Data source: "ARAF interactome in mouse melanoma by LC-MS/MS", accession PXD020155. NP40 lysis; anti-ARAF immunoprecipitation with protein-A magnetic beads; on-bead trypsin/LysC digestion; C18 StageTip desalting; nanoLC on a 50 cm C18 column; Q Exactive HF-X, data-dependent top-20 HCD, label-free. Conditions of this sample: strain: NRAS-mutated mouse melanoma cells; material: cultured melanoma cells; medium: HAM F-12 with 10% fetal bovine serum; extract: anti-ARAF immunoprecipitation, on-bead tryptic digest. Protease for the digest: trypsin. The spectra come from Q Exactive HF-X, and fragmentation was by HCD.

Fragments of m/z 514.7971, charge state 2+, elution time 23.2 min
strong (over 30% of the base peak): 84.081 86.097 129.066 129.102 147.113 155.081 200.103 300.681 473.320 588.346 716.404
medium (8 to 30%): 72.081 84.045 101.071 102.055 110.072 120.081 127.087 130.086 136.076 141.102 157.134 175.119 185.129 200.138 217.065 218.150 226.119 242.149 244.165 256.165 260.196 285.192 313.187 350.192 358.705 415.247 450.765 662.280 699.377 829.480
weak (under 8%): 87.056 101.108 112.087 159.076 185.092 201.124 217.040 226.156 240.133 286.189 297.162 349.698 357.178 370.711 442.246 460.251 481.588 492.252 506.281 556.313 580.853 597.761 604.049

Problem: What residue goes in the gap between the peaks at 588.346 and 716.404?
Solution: Subtraction gives 128.058, which matches the residue mass of glutamine (Q) (128.059).

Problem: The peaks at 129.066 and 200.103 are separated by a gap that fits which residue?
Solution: Difference 71.037, in line with alanine (A) (residue mass 71.037).

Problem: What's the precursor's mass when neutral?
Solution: The neutral mass is 1027.580 Da, from (m/z − 1.00728) × 2.

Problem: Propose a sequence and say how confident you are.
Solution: {"GAAIQDGRLK": "99%"}

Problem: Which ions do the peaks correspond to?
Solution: y1 (147.11) | y2 (260.20) | y4 (473.32) | y5 (588.35) | y6 (716.40) | y6²⁺ (358.71) | y7 (829.48) | y7²⁺ (415.25) | y8²⁺ (450.77) | b2 (129.07) | b3 (200.10) | b4 (313.19) | y1-H2O (129.10) | y1-NH3 (130.09) | y6-NH3 (699.38) | y6-H2O²⁺ (349.70) | y6-NH3²⁺ (350.19) | a2 (101.07) | a4 (285.19) | precursor-NH3²⁺ (506.28) | int. AI-CO (157.13) | int. AI (185.13) | int. IQ (242.15) | int. AAI (256.17) | int. IQD (357.18) | immonium Q-NH3 (84.05) | immonium K-NH3 (84.08) | immonium L/I (86.10) | immonium K (101.11) | immonium R-NH3 (112.09)

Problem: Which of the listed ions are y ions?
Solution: y1, y2, y4, y5, y6, y7 and y8.

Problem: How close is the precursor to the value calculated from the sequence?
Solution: The deviation from the calculated m/z of 514.7960 is +2.1 ppm.

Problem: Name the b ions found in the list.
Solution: b2, b3 and b4.